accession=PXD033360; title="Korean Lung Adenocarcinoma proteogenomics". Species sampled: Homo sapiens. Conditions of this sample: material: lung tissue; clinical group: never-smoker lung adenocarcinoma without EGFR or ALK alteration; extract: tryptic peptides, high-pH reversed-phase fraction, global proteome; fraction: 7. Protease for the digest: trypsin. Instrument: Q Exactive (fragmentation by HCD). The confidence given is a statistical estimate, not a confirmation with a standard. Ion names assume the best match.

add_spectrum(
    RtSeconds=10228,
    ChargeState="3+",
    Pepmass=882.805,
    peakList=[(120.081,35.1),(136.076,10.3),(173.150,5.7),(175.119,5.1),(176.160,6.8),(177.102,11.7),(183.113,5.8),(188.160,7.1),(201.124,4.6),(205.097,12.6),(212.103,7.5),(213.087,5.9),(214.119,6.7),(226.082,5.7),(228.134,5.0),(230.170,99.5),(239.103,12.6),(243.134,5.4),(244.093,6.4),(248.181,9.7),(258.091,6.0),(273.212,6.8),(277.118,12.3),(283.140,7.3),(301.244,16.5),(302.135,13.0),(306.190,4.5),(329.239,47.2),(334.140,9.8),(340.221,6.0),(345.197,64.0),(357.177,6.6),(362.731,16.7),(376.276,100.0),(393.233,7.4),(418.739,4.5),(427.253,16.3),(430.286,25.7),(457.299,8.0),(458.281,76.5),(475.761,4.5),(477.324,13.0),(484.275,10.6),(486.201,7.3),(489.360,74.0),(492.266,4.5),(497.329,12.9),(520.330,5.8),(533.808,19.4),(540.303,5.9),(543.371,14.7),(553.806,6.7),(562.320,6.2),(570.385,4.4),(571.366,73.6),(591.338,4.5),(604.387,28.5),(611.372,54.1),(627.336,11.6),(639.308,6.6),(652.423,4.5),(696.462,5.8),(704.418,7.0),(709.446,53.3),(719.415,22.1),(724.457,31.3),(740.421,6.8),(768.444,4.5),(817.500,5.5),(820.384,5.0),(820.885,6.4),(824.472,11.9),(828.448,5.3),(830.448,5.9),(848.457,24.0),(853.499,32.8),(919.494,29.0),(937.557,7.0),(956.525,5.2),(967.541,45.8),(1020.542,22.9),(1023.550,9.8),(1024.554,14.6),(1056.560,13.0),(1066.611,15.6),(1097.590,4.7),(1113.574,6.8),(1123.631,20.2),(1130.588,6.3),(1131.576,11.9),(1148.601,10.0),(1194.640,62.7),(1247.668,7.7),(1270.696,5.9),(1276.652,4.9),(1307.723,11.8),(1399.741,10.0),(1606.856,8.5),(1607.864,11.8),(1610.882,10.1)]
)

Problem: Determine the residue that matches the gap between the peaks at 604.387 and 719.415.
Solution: The residue matching the gap of 115.028 is aspartate (D), residue mass 115.027.

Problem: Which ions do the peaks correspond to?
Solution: 120.081 imm(F); 230.170 tag ion; 283.140 int(PAN); 301.244 a1+; 302.135 int(TAE); 329.239 b1+; 334.140 int(GFE); 357.177 int(NLE); 376.276 y1+; 489.360 y2+; 497.329 b3+; 604.387 y3+; 611.372 b4+; 639.308 int(PANLEN); 696.462 a5+; 719.415 y4+; 724.457 b5+; 830.448 y5-H2O+; 848.457 y5+; 853.499 b6+; 919.494 y6+; 967.541 b7+; 1020.542 y7+; 1066.611 b8+; 1123.631 b9+; 1130.588 y8-H2O+; 1131.576 y8-NH3+; 1148.601 y8+; 1247.668 y9+; 1270.696 b10+; 1399.741 b11+

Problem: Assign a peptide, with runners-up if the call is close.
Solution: {"(+229.16)-VPANLENVGFEVQTAEDDLK(+229.16)": "99%"}
Likely interfering peptide: (+229.16)-DILPC(+57.02)LDGYLK(+229.16) (2+), giving 458.281 b2+; 571.366 b3+; 652.423 y3+; 709.446 y4+; 824.472 y5+; 828.448 b5+; 937.557 y6+; 1056.560 b7+; 1097.590 y7+; 1194.640 y8+; 1276.652 b9+; 1307.723 y9+